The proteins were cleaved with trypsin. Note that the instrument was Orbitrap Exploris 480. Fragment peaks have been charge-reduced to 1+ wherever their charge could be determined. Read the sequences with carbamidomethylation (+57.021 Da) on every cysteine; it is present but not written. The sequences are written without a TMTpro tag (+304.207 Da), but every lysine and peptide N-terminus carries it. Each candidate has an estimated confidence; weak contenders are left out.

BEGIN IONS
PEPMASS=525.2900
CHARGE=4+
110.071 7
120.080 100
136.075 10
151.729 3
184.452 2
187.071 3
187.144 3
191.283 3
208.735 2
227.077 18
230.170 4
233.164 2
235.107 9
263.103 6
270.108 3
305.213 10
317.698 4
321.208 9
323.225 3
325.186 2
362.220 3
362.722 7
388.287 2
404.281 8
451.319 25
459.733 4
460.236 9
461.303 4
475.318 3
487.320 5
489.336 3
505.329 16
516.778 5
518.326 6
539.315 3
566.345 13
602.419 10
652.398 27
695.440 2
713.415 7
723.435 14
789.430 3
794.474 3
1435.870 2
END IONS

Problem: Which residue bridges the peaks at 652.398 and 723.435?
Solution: A residue mass of 71.037, that of alanine (A), matches the observed gap of 71.037.

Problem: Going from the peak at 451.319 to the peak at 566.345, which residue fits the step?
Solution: Here the gap is 115.026, a match for aspartate (D) with its residue mass of 115.027.

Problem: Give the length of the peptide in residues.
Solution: 13 residues in total.

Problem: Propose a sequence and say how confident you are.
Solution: VTFAADTLFDFDK
Match probability: 0.99

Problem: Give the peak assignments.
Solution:
immonium F: 120.080
internal-AD: 187.071
internal-FD-28: 235.107
internal-FD: 263.103
cleaved tag: 305.213
b1: 404.281
y1: 451.319
b2-18: 487.320
b2: 505.329
y2: 566.345
b3: 652.398
a4: 695.440
y3: 713.415
b4: 723.435
b5: 794.474